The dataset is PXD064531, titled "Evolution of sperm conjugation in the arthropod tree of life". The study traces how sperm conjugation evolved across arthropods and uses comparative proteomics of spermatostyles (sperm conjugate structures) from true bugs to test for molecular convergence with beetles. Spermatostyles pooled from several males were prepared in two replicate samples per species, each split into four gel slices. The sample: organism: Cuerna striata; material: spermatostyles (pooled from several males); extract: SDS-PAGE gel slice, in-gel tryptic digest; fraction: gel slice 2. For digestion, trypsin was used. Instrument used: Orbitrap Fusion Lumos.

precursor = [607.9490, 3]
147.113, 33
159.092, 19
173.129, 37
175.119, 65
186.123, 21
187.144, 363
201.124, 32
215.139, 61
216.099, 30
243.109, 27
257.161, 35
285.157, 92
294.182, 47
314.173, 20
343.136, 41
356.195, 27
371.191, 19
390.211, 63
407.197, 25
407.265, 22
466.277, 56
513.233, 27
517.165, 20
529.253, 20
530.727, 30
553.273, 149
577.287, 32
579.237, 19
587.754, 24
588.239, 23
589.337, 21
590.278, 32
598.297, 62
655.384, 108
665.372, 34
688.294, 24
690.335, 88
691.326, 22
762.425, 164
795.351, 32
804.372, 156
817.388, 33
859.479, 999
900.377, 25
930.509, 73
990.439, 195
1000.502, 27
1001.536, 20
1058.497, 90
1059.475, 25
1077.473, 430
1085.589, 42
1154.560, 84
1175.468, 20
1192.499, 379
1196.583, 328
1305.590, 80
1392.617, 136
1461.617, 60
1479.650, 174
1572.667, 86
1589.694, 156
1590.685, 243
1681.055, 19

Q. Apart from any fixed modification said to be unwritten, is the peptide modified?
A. No reportable modification.

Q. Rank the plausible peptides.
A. TLQSSLDSGENHYSQR
Probability: 0.99
Lower-ranked matches: n/a

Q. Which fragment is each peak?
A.
m/z 173.129: internal-SL-CO
m/z 175.119: y1
m/z 187.144: a2
m/z 201.124: internal-SL
m/z 215.139: b2
m/z 216.099: internal-QS
m/z 390.211: y3
m/z 530.727: y9-NH3²⁺
m/z 553.273: y4
m/z 587.754: y10-H2O²⁺
m/z 588.239: y10-NH3²⁺
m/z 688.294: y12-NH3²⁺
m/z 690.335: y5
m/z 795.351: y14-H2O²⁺
m/z 804.372: y6
m/z 990.439: y8
m/z 1077.473: y9
m/z 1175.468: y10-NH3
m/z 1192.499: y10
m/z 1305.590: y11
m/z 1392.617: y12
m/z 1479.650: y13
m/z 1589.694: y14-H2O
m/z 1590.685: y14-NH3

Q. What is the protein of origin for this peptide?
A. Cilia- and flagella-associated protein 58 central coiled coil domain-containing protein (g.34947, A0A1B6ES40, Cuerna arida), residues 655 to 670.

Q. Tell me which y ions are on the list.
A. y1, y3, y4, y5, y6, y8, y9, y10, y11, y12 and y13.

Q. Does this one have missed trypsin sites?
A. No missed cleavages.